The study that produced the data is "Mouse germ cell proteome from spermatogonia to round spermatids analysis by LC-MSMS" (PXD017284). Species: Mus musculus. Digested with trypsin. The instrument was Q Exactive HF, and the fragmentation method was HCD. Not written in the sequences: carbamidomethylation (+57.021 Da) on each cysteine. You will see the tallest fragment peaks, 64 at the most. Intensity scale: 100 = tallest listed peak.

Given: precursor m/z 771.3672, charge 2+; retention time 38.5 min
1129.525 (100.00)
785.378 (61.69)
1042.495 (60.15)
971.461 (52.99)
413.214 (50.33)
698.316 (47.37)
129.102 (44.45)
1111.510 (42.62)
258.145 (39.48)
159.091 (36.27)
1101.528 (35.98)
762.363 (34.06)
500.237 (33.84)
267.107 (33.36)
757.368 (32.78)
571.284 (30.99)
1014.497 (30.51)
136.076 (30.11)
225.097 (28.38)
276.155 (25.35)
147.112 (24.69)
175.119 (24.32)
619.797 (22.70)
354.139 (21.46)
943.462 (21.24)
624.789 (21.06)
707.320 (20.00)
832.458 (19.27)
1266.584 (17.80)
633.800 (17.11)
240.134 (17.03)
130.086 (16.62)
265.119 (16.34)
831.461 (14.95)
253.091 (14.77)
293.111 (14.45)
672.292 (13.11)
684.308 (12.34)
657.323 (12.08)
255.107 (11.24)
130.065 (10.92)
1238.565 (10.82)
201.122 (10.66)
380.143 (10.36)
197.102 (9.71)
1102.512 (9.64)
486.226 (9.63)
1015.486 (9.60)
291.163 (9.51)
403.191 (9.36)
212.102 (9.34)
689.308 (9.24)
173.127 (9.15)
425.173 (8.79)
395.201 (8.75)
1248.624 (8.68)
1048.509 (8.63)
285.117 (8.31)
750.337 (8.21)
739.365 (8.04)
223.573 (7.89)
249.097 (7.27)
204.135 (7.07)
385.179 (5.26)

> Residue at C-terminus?
Lysine (K)

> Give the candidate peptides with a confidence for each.
(ac)-ADRDATLWASHEK
Posterior probability: 0.99
Alternative assignments: none

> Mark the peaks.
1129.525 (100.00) b10
785.378 (61.69) b7
1042.495 (60.15) b9
971.461 (52.99) b8
413.214 (50.33) y3
698.316 (47.37) b12 2+
129.102 (44.45) y1-H2O
1111.510 (42.62) b10-H2O
258.145 (39.48) y2-H2O
159.091 (36.27) immonium W
1101.528 (35.98) a10
762.363 (34.06) parent-H2O 2+
500.237 (33.84) unassigned
267.107 (33.36) int. HE
757.368 (32.78) y6
571.284 (30.99) y5
1014.497 (30.51) a9
136.076 (30.11) unassigned
225.097 (28.38) int. SH
276.155 (25.35) y2
147.112 (24.69) y1
175.119 (24.32) unassigned
619.797 (22.70) unassigned
354.139 (21.46) int. SHE
943.462 (21.24) a8
624.789 (21.06) b11-H2O 2+
707.320 (20.00) unassigned
832.458 (19.27) unassigned
1266.584 (17.80) b11
633.800 (17.11) b11 2+
240.134 (17.03) unassigned
130.086 (16.62) y1-NH3
265.119 (16.34) unassigned
831.461 (14.95) unassigned
253.091 (14.77) unassigned
293.111 (14.45) unassigned
672.292 (13.11) b6
684.308 (12.34) unassigned
657.323 (12.08) y11 2+
255.107 (11.24) unassigned
130.065 (10.92) unassigned
1238.565 (10.82) unassigned
201.122 (10.66) unassigned
380.143 (10.36) unassigned
197.102 (9.71) int. SH-CO
1102.512 (9.64) unassigned
486.226 (9.63) b8 2+
1015.486 (9.60) unassigned
291.163 (9.51) unassigned
403.191 (9.36) unassigned
212.102 (9.34) unassigned
689.308 (9.24) b12-H2O 2+
173.127 (9.15) unassigned
425.173 (8.79) unassigned
395.201 (8.75) y3-H2O
1248.624 (8.68) unassigned
1048.509 (8.63) unassigned
285.117 (8.31) unassigned
750.337 (8.21) unassigned
739.365 (8.04) unassigned
223.573 (7.89) unassigned
249.097 (7.27) int. HE-H2O
204.135 (7.07) unassigned
385.179 (5.26) b3

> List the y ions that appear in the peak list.
y1, y2, y3, y5, y6 and y11.

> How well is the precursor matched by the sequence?
That is an error of -4.6 ppm, since the calculated m/z is 771.3708.

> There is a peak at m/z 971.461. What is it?
That's b8 at m/z 971.461, in other words the first 8 residues (ADRDATLW), charge 1+.